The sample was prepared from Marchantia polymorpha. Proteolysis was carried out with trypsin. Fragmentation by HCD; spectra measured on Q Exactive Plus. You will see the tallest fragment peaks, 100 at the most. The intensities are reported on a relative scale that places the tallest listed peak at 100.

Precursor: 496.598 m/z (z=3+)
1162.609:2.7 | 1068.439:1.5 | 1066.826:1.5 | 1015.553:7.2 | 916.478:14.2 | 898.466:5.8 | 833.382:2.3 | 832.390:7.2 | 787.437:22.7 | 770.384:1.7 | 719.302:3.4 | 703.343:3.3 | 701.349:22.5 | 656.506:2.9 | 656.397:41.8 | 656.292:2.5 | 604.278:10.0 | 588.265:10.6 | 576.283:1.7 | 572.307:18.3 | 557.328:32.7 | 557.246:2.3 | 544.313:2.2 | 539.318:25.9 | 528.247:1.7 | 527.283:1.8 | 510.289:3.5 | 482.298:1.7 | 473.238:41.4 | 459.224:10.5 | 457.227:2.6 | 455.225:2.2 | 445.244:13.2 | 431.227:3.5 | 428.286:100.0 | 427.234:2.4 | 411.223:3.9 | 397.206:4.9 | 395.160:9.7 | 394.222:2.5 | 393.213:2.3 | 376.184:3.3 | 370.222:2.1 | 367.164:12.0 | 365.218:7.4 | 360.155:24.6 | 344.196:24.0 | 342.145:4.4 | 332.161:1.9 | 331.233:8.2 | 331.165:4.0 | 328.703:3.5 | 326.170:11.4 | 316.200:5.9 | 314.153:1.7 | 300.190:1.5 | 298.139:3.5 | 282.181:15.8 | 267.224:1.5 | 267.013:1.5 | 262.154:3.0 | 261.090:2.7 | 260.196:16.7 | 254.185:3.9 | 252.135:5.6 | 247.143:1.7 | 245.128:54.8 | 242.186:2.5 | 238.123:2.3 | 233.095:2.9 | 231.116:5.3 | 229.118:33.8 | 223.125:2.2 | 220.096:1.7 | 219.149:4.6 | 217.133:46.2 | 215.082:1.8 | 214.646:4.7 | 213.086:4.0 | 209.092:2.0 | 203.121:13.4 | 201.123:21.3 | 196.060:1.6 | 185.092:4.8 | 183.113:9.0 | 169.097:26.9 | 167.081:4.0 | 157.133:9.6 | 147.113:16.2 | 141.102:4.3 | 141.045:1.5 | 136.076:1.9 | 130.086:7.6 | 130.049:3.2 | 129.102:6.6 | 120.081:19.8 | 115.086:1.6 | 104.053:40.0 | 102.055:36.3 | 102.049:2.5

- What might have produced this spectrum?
  IDPFVEMVEPAIK (secure, 99%)

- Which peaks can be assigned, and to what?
  102.055 imm E
104.053 imm M
120.081 imm F
129.102 y1-H2O
130.086 y1-NH3
141.102 internal-PA-CO
147.113 y1
169.097 internal-PA
185.092 internal-DP-CO
201.123 a2
203.121 internal-MV-CO
213.086 internal-DP
214.646 y4²⁺
217.133 internal-PF-CO
219.149 internal-FV-CO
229.118 b2
231.116 internal-MV
233.095 internal-EM-CO
242.186 y2-H2O
245.128 internal-PF
247.143 internal-FV
260.196 y2
261.090 internal-EM
282.181 internal-PAI
298.139 internal-EPA
326.170 b3
328.703 y6²⁺
331.233 y3
344.196 internal-PFV
360.155 internal-DPF
376.184 internal-FVE
394.222 y7²⁺
397.206 internal-VEPA
411.223 internal-EPAI
428.286 y4
445.244 a4
455.225 b4-H2O
459.224 internal-DPFV
473.238 b4
539.318 y5-H2O
544.313 a5
557.328 y5
572.307 b5
604.278 internal-PFVEM
656.397 y6
701.349 b6
703.343 internal-PFVEMV
787.437 y7
832.390 b7
898.466 y8-H2O
916.478 y8
1015.553 y9
1162.609 y10

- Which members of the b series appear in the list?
  b2, b3, b4, b5, b6 and b7.

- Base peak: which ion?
  The peak at m/z 428.286 is the ion y4, which here means the last 4 residues (PAIK), charge 1+.

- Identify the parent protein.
  NAD-dependent epimerase/dehydratase domain-containing protein (AXG93_815s1630, A0A176W0A0), residues 99 to 111.

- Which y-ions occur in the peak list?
  y1, y2, y3, y4, y5, y6, y7, y8, y9 and y10.